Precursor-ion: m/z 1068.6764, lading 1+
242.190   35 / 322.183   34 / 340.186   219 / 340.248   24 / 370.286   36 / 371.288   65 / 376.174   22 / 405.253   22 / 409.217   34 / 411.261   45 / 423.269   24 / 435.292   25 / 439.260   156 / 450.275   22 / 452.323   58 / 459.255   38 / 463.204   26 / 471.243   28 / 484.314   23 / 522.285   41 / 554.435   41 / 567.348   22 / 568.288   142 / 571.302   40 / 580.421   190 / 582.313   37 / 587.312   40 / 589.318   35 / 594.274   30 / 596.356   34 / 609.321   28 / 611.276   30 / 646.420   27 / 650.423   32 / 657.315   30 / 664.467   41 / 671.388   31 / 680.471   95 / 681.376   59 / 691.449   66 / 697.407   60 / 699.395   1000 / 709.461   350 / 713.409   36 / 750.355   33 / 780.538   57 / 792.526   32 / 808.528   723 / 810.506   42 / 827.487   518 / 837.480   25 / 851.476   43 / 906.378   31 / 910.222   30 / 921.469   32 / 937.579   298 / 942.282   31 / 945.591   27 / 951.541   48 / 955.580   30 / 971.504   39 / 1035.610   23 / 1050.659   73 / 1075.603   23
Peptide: KLKPLEVEL
Assignment confidence: confident
Alternative assignments: none found
PTMs: none | Chemical formula: C50H89N11O14 | Monoisotopic mass: 1067.6590 Da | Precursor mass error: +9.4 ppm | Explained intensity: 69% | Protein: Transmembrane emp24 domain-containing protein 10 (TMED10, P49755)
Explained peaks:
242.190   35 "b(2)+" / 322.183   34 "internal PLE-H2O" / 340.186   219 "internal PLE" / 340.248   24 "unassigned" / 370.286   36 "b(3)+" / 371.288   65 "unassigned" / 376.174   22 "unassigned" / 405.253   22 "unassigned" / 409.217   34 "unassigned" / 411.261   45 "unassigned" / 423.269   24 "unassigned" / 435.292   25 "unassigned" / 439.260   156 "internal PLEV" / 450.275   22 "unassigned" / 452.323   58 "internal LKPL" / 459.255   38 "unassigned" / 463.204   26 "unassigned" / 471.243   28 "y(4)-H2O+" / 484.314   23 "unassigned" / 522.285   41 "unassigned" / 554.435   41 "unassigned" / 567.348   22 "unassigned" / 568.288   142 "unassigned" / 571.302   40 "unassigned" / 580.421   190 "b(5)+" / 582.313   37 "unassigned" / 587.312   40 "unassigned" / 589.318   35 "unassigned" / 594.274   30 "unassigned" / 596.356   34 "unassigned" / 609.321   28 "unassigned" / 611.276   30 "unassigned" / 646.420   27 "unassigned" / 650.423   32 "unassigned" / 657.315   30 "unassigned" / 664.467   41 "unassigned" / 671.388   31 "unassigned" / 680.471   95 "unassigned" / 681.376   59 "y(6)-H2O+" / 691.449   66 "b(6)-H2O+" / 697.407   60 "unassigned" / 699.395   1000 "y(6)+" / 709.461   350 "b(6)+" / 713.409   36 "unassigned" / 750.355   33 "unassigned" / 780.538   57 "a(7)+" / 792.526   32 "unassigned" / 808.528   723 "b(7)+" / 810.506   42 "unassigned" / 827.487   518 "y(7)+" / 837.480   25 "unassigned" / 851.476   43 "unassigned" / 906.378   31 "unassigned" / 910.222   30 "unassigned" / 921.469   32 "unassigned" / 937.579   298 "b(8)+" / 942.282   31 "unassigned" / 945.591   27 "unassigned" / 951.541   48 "unassigned" / 955.580   30 "unassigned" / 971.504   39 "unassigned" / 1035.610   23 "unassigned" / 1050.659   73 "p-H2O+" / 1075.603   23 "unassigned"

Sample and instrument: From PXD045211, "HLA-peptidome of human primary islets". The sample originates from Homo sapiens. Experimental condition: material: pancreatic islets; clinical group: non-diabetic donor; treatment: none (untreated); extract: HLA class I-bound peptides (W6/32 immunoprecipitation). Enzyme: none (no digestion step). The instrument used was timsTOF SCP.